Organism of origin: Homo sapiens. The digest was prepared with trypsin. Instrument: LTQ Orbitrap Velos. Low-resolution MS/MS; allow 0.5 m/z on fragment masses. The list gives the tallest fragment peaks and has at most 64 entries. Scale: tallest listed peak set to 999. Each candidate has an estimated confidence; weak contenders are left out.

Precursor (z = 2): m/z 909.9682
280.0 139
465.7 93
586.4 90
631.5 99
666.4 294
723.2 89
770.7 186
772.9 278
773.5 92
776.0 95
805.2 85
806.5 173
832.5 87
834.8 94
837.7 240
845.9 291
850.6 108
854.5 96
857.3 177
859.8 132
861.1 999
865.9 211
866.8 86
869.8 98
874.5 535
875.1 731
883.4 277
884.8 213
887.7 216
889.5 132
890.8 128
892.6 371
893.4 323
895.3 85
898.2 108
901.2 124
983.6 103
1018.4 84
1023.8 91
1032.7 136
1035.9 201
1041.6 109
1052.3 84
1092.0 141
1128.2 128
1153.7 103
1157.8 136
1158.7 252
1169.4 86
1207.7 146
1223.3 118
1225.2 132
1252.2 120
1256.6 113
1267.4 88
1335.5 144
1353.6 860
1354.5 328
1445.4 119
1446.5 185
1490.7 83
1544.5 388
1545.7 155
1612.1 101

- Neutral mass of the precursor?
  Taking the proton mass 1.00728 off the m/z and then multiplying by 2 gives 1817.922 Da.

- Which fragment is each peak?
  - y5, 666.4
- y9, 1169.4
- y10, 1256.6
- y11, 1353.6
- y12^2+, 770.7
- y14^2+, 874.5
- b3, 280.0
- b12, 1445.4
- b13, 1544.5
- p-18^2+, 901.2
- y11 13C, 1354.5
- b13 13C, 1545.7

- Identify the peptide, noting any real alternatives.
  AHAWPSPYKDYEVKK (99%)

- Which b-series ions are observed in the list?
  b3, b12 and b13.